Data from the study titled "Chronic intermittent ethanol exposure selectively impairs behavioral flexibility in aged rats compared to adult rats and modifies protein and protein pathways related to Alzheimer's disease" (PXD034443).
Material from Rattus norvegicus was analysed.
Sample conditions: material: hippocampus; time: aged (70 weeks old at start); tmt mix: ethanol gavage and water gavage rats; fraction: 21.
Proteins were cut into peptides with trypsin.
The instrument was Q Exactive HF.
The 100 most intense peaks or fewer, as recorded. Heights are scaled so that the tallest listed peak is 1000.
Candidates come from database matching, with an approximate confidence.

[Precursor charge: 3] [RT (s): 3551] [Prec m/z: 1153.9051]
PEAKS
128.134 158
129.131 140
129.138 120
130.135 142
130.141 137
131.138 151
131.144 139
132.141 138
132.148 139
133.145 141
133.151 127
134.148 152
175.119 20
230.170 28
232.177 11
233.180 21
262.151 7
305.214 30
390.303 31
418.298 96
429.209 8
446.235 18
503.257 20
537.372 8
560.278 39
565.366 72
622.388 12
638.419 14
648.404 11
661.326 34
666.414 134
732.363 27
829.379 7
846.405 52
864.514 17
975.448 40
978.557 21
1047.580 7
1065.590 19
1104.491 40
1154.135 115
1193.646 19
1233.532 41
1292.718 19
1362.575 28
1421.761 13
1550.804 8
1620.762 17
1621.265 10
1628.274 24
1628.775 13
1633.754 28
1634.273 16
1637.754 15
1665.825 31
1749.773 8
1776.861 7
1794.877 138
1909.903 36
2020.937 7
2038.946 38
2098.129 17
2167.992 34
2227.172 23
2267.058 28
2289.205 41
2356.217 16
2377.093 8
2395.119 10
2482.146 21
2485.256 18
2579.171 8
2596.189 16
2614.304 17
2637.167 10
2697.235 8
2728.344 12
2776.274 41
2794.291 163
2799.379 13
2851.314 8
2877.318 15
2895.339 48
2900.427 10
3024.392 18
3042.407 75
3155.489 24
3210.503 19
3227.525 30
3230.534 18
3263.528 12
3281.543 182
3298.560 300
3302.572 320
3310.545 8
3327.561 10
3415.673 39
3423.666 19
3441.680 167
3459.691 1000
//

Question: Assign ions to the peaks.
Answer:
- 175.119: y1
- 262.151: y2
- 446.235: y4
- 503.257: y5
- 560.278: y6
- 661.326: y7
- 732.363: y8
- 846.405: y9
- 975.448: y10
- 1104.491: y11
- 1233.532: y12
- 1362.575: y13
- 1794.877: y14
- 1909.903: y15
- 2038.946: y16
- 2167.992: y17
- 2267.058: y18
- 2395.119: y19
- 2482.146: y20
- 2596.189: y21
- 2697.235: y22
- 2794.291: y23
- 2895.339: y24
- 3042.407: y25
- 418.298: b1
- 565.366: b2
- 666.414: b3
- 864.514: b5
- 978.557: b6
- 1065.590: b7
- 1193.646: b8
- 1292.718: b9
- 1421.761: b10
- 1550.804: b11
- 1665.825: b12
- 2098.129: b13
- 2227.172: b14
- 2356.217: b15
- 2485.256: b16
- 2614.304: b17
- 2728.344: b18
- 2799.379: b19
- 2900.427: b20
- 429.209: y4-17
- 829.379: y9-17
- 1776.861: y14-18
- 2020.937: y16-18
- 2377.093: y19-18
- 2579.171: y21-17
- 2776.274: y23-18
- 2877.318: y24-18
- 3024.392: y25-18
- 648.404: b3-18
- 1047.580: b7-18
- 390.303: a1
- 537.372: a2
- 638.419: a3
- 3459.691: p
- 305.214: intact tag
- 128.134: reporter
- 129.131: reporter
- 129.138: reporter
- 130.135: reporter
- 130.141: reporter
- 131.138: reporter
- 131.144: reporter
- 132.141: reporter
- 132.148: reporter
- 133.145: reporter
- 133.151: reporter
- 134.148: reporter

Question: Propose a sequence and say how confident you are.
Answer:
* [+304.2071]-LFTPTNSQVEEDK[+304.2071]EEEENATGGPSSR [0.99]

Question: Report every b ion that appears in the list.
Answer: b1, b2, b3, b5, b6, b7, b8, b9, b10, b11, b12, b13, b14, b15, b16, b17, b18, b19 and b20.

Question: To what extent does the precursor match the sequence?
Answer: Calc. m/z 1153.9051, error 0.0 ppm.

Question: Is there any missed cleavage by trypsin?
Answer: Count: 1. Location: after K13.